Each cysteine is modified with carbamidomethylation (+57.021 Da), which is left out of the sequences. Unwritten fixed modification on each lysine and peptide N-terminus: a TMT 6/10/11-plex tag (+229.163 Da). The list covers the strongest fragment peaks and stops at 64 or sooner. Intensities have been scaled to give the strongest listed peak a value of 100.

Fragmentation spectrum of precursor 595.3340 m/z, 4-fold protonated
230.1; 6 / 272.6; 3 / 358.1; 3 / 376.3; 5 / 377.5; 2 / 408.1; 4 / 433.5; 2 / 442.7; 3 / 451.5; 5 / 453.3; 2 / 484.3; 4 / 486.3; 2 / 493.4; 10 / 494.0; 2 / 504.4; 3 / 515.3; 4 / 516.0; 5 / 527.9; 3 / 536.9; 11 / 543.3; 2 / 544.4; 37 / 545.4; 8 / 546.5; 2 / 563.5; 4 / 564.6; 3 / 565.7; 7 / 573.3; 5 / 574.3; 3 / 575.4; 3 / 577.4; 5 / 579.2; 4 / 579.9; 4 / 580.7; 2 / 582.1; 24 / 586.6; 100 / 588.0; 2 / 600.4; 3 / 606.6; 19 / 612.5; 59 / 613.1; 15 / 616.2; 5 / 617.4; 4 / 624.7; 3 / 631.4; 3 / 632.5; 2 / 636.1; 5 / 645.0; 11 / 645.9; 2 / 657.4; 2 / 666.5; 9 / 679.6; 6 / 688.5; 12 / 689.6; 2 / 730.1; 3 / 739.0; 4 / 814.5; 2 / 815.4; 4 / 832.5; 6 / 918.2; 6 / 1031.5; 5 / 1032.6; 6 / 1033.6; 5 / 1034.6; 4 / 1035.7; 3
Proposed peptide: SQEGPSSTSGTTQKPAK (0.99)
Modifications: only the fixed ones; Elemental formula: C92[13C]12H175N24[15N]3O35; Calculated mass: 2377.3058 Da; Share of listed intensity explained: 25%; Backbone bonds with an ion: 8 of 16; Taxon: Homo sapiens; Precursor neutral mass: 2377.307 Da
Annotated peaks: 376.3 = y1, 493.4 = b8-18^2+ or y10^3+, 536.9 = b9-18^2+, 544.4 = y3, 545.4 = y3 M+1, 631.4 = b4, 645.0 = y8^2+, 666.5 = b12-18^2+, 688.5 = y9^2+, 739.0 = y10^2+, 815.4 = b6, 918.2 = b14^2+, 1031.5 = y16^2+

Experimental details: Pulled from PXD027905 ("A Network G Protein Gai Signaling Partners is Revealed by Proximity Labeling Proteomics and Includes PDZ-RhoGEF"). The sample was prepared from Homo sapiens. Proteins were subjected to digestion with trypsin. Tandem mass spectra were obtained on Orbitrap Fusion by means of CID fragmentation. MS2 resolution: low (0.5 m/z tolerance).